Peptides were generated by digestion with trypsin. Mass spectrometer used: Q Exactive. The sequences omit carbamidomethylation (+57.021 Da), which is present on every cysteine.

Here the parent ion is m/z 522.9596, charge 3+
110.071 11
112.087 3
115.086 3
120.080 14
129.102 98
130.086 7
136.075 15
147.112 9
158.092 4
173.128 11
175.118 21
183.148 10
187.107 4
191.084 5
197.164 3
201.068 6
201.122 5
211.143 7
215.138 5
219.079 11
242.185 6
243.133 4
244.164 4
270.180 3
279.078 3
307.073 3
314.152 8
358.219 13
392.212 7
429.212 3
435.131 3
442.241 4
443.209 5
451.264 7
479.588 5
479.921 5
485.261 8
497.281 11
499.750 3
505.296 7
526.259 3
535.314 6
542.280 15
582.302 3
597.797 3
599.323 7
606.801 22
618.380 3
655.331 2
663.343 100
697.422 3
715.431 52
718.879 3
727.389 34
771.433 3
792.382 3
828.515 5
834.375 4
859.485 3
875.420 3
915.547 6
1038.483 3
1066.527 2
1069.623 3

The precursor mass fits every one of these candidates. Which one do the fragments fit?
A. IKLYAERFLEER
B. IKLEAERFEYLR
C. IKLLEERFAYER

Candidate B: IKLEAERFEYLR. Matched b and y ions by option: 5 for A, 7 for B and 5 for C.

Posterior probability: 99%
Fragment assignments:
- y10++, 663.343
- y9++, 606.801
- y1, 175.118
- imm(Y), 136.075
- y8++, 542.280
- imm(F), 120.080
- y11+++, 485.261
- y3, 451.264
- b2, 242.185
- int(LEAE), 443.209
- y6++, 442.241
- y1-NH3, 158.092
- y11-NH3++, 718.879
- y9-H2O++, 597.797
- imm(R-NH3), 112.087
- y8-NH3, 1066.527
Further peaks fit a co-eluting peptide: MSIPIISGTK (2+, m/z 523.80): y1 147.112, b2 219.079, y4 392.212, b4 429.212, y5 505.296, y6 618.380, y7 715.431, y8 828.515, y9 915.547